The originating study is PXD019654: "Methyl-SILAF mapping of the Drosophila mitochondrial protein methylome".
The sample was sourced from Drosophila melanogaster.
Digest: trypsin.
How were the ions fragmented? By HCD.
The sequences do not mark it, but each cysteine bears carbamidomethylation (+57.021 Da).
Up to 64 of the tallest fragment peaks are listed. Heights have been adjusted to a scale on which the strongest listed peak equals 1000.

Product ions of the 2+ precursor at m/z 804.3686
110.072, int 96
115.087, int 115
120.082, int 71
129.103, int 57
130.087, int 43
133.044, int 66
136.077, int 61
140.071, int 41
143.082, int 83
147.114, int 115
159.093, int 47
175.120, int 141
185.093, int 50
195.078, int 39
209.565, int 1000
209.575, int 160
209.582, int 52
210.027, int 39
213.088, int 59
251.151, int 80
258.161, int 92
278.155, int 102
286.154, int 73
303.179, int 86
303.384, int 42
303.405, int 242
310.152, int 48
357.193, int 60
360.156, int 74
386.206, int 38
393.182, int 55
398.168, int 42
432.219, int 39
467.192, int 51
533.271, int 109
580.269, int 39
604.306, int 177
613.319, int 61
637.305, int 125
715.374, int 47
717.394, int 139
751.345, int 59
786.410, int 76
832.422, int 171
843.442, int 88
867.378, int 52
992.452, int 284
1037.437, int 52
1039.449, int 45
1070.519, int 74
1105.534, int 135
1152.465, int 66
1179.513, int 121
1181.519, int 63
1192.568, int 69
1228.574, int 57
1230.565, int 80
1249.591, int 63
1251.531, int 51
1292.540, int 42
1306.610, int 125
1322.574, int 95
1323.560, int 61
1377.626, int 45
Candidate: ETAGGSLCDLATEQR, probability 0.90
Molecular formula: C63H106N20O27S; Calculated mass: 1606.7257 Da; Precursor error: -1.9 ppm; Intensity explained: 29%; Bond coverage: 12 of 14; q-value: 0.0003; Organism: Drosophila melanogaster; Order taken from the database: E1-A3
Peaks accounted for: 175.120 y1+, 303.179 y2+, 432.219 y3+, 533.271 y4+, 604.306 y5+, 717.394 y6+, 832.422 y7+, 992.452 y8+, 1105.534 y9+, 1192.568 y10+, 1249.591 y11+, 1306.610 y12+, 286.154 y2-NH3+, 213.088 b2-H2O+, 398.168 b5-H2O+, 133.044 imm C(cam)